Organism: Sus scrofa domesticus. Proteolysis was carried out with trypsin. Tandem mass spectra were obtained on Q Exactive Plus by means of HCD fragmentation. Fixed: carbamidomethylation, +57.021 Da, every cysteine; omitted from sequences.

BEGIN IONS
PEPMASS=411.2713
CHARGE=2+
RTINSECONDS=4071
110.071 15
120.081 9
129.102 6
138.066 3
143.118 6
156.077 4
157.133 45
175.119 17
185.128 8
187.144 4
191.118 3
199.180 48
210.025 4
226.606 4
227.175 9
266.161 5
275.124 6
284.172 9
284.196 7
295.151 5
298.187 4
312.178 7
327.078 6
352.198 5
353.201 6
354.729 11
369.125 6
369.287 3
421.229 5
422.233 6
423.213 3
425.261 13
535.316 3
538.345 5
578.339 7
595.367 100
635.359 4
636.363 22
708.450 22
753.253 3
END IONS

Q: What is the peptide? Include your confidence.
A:
1. LLGLLHR [0.98]

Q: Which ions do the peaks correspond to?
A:
175.119  y1
312.178  y2
425.261  y3
538.345  y4
595.367  y5
298.187  y5^2+
708.450  y6
354.729  y6^2+
227.175  b2
284.196  b3
295.151  y2-NH3
578.339  y5-NH3
199.180  a2
110.071  imm H

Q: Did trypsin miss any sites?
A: It has none.

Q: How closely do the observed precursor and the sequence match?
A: The computed m/z is 411.2714; the error is therefore -0.3 ppm.

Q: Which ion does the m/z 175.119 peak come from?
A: Assignment for m/z 175.119: y1, i.e. the last residue (R), charge 1+.